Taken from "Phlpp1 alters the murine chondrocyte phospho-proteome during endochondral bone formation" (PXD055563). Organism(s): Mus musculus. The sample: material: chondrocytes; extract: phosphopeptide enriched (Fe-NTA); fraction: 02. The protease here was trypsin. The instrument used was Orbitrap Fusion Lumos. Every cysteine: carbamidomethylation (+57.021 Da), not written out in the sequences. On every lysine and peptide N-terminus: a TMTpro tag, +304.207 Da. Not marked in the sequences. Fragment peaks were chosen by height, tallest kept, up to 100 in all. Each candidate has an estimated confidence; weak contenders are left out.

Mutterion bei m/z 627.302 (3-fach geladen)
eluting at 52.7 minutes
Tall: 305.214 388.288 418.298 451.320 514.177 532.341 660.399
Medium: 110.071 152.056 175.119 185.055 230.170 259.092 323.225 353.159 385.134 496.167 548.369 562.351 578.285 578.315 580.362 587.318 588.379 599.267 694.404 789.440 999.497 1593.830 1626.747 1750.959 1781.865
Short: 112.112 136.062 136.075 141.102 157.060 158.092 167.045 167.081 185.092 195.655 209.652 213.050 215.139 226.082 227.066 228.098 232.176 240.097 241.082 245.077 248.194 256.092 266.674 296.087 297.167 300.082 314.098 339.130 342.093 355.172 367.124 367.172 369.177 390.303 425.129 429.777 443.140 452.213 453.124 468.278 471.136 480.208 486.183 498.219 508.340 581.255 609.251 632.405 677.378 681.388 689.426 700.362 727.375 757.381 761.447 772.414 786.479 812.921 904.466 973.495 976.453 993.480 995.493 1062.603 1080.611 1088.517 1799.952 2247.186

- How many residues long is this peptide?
  Its length is 10 residues.

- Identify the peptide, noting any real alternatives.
  LNQEDS(ph)DNEK
Match confidence: secure, 99%

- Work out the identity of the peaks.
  {"whole tag": 305.214, "a1": 390.303, "b1": 418.298, "y1": 451.320, "y5-NH3^2+": 480.208, "b2": 532.341, "y2-H2O": 562.351, "y2": 580.362, "a3": 632.405, "b3": 660.399, "y3-NH3": 677.378, "y3": 694.404, "a4": 761.447, "b4-NH3": 772.414, "b4": 789.440, "b5": 904.466, "b6-H3PO4": 973.495, "y6-H3PO4": 993.480, "b7-H3PO4": 1088.517}

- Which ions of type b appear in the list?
  b1, b2, b3, b4 and b5.